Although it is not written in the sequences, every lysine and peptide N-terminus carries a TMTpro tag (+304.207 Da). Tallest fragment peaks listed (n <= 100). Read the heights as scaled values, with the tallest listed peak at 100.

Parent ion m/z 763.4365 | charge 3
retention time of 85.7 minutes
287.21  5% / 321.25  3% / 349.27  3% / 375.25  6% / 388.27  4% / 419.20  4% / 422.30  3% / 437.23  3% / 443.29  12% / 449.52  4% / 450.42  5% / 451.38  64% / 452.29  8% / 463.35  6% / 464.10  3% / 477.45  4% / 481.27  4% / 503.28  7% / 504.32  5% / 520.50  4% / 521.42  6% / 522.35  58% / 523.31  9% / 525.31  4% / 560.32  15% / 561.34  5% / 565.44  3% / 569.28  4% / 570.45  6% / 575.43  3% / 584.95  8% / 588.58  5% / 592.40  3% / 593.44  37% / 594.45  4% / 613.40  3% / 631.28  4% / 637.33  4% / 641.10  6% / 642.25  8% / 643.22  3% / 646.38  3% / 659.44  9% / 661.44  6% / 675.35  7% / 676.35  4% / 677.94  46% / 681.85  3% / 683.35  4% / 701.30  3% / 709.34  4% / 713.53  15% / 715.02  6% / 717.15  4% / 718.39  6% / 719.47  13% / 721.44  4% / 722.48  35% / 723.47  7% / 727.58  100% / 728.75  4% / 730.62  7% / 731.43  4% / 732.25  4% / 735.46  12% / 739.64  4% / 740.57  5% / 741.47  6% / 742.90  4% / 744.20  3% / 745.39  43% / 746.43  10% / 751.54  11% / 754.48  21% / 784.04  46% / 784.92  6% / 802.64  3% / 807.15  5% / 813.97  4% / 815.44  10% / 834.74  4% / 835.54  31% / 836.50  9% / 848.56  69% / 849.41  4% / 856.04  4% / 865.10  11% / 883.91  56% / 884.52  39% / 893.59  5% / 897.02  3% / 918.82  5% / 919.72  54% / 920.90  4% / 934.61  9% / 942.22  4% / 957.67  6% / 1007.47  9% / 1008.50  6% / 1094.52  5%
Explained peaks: 451.38 (y1); 452.29 (y1 isotope); 522.35 (y2); 523.31 (y2 isotope); 593.44 (y3); 594.45 (y3 isotope); 642.25 (b8^2); 677.94 (b9^2); 722.48 (y4); 723.47 (y4 isotope); 727.58 (b10^2); 784.04 (b11^2); 835.54 (y5); 836.50 (y5 isotope); 848.56 (b12^2); 883.91 (b13^2); 919.72 (b14^2); 934.61 (y6)
Match: ELELHIEDAVIEAAK
Assignment confidence: 99%
Elemental formula: C90[13C]14H172N20[15N]4O32 | Mass error: -1.9 ppm | Share of listed intensity explained: 55% | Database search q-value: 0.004 | Protein match: Serine/threonine-protein kinase Genghis Khan (gek, Q9W1B0) | Measured neutral mass: 2287.288 Da

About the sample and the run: organism=Drosophila melanogaster. Conditions of this sample: material: larval brain; extract: streptavidin pull-down of biotinylated proteins. The peptides come from proteins digested with trypsin. Instrument: Orbitrap Fusion Lumos; fragmentation: CID. MS2 resolution: low (0.5 m/z tolerance).